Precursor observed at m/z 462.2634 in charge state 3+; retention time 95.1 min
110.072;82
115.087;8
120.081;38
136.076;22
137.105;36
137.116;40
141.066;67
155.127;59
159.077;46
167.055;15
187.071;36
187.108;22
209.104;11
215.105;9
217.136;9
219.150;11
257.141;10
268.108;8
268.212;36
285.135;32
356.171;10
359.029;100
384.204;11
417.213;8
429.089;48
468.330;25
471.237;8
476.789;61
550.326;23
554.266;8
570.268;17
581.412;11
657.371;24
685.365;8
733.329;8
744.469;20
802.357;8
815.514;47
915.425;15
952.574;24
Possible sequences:
#1 ADVFHAYLSLLK(+8.01) [confident]
Modifications: a heavy SILAC label on K12 | Chemical formula: C60[13C]6H101N13[15N]2O17 | Calculated mass: 1383.7642 Da | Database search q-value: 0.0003 | Source protein: Cullin-associated NEDD8-dissociated protein 1 (CAND1, Q86VP6) | Neutral mass: 1383.768 Da
Marked peaks: 110.072 imm. H, 120.081 imm. F, 136.076 imm. Y, 137.116 y1-H2O, 155.127 y1, 159.077 a2, 187.071 b2, 187.108 int DV-CO, 209.104 int HA, 215.105 int DV, 257.141 int FH-CO, 268.212 y2, 285.135 int FH, 356.171 int FHA, 384.204 int VFH, 468.330 y4, 476.789 y8++, 550.326 y9++, 570.268 b5, 581.412 y5, 657.371 y11++, 744.469 y6, 815.514 y7, 952.574 y8

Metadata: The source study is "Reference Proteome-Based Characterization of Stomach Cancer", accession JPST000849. The sample was prepared from Homo sapiens. Experimental condition: strain: SNU-1; material: cells; health: stomach cancer; fraction: fraction 7. Proteolysis was carried out with trypsin. The mass spectrometer used was Q Exactive, with HCD as the fragmentation method.